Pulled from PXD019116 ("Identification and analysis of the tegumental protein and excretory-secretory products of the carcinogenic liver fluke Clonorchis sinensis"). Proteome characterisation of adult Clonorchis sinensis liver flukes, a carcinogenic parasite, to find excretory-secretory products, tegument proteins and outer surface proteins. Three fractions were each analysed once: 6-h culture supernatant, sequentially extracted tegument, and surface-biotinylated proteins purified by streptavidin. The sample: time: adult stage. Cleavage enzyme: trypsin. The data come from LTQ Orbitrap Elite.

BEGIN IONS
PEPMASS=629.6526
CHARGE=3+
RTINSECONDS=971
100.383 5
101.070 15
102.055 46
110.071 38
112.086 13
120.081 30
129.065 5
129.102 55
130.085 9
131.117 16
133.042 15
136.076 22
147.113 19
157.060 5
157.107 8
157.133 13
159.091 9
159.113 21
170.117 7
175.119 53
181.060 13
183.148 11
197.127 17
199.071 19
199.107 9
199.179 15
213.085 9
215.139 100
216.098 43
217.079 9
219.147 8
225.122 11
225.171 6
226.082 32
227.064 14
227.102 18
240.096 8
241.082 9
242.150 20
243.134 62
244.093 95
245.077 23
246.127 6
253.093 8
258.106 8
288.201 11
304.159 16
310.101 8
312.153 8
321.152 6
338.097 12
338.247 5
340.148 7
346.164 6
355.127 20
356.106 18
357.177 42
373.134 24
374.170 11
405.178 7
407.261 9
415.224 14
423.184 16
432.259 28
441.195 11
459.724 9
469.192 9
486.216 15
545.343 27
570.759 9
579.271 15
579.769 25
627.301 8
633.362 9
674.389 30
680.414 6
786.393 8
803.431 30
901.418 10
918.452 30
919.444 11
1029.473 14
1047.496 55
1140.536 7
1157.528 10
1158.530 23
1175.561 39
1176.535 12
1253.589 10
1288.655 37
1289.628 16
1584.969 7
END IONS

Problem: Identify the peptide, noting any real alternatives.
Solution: LENEILQEDEEIKER
Estimated probability: 0.99

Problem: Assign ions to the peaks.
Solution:
mz,ion
101.070,imm. Q
102.055,imm. E
112.086,imm. R-NH3
157.107,y1-H2O
175.119,y1
215.139,a2
216.098,internal-EN-CO
225.122,b2-H2O
226.082,internal-EN-H2O
227.064,internal-ED-H2O
240.096,internal-QE-H2O
242.150,internal-LQ
243.134,b2
244.093,internal-EN
245.077,internal-ED
258.106,internal-QE
304.159,y2
340.148,b3-NH3
355.127,internal-ENE-H2O
357.177,b3
373.134,internal-ENE
415.224,y3-NH3
432.259,y3
459.724,y7++
469.192,b4-NH3
486.216,b4
545.343,y4
579.271,y9-H2O++
579.769,y9-NH3++
674.389,y5
786.393,y6-NH3
803.431,y6
901.418,y7-NH3
918.452,y7
1029.473,y8-H2O
1047.496,y8
1157.528,y9-H2O
1158.530,y9-NH3
1175.561,y9
1288.655,y10

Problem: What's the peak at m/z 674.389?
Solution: What appears at m/z 674.389 is y5, namely the last 5 residues (EIKER), charge 1+.

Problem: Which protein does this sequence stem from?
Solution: Calpain, variant 2 (CSKR_111156, A0A8T1MXU0, Clonorchis sinensis), residues 589 to 603; number of other genes with the same peptide: 1.

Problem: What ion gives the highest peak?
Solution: At m/z 215.139: a2, corresponding to the first 2 residues (LE), charge 1+, minus CO.

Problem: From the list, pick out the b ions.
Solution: b2, b3 and b4.